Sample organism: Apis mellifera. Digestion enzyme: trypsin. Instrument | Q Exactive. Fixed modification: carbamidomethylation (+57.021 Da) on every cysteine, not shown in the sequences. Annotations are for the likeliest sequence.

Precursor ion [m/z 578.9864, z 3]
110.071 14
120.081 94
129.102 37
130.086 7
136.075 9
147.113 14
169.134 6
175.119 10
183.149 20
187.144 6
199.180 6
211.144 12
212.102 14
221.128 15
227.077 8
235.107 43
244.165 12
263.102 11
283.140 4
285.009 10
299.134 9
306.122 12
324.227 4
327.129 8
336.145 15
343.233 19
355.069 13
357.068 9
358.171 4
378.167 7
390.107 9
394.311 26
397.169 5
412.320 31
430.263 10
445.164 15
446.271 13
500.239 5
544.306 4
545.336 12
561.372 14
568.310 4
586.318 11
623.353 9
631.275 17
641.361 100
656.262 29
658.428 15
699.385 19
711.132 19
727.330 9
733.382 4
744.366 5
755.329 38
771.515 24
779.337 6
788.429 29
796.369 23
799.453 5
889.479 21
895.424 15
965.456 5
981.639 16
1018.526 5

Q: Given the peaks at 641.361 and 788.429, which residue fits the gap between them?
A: The difference is 147.068, which corresponds to phenylalanine (F), residue mass 147.068.

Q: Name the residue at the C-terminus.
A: Lysine, i.e. K.

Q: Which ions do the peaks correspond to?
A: 147.113 is y(1)+; 343.233 is y(3)+; 430.263 is y(4)+; 544.306 is y(5)+; 641.361 is y(6)+; 788.429 is y(7)+; 889.479 is y(8)+; 586.318 is b(6)+; 129.102 is y(1)-H2O+; 130.086 is y(1)-NH3+; 623.353 is y(6)-H2O+; 1018.526 is y(9)-H2O+; 568.310 is b(6)-H2O+; 299.134 is PNS internal; 120.081 is imm. F

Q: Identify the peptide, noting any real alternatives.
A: IKDGTAIFTFPNSPVK
Conf.: 99%

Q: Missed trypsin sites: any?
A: Yes: after K2 (1 in all).

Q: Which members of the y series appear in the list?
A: y1, y3, y4, y5, y6, y7 and y8.

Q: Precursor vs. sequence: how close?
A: By calculation the m/z is 578.9857, which means an error of +1.2 ppm.

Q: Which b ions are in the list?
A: b6.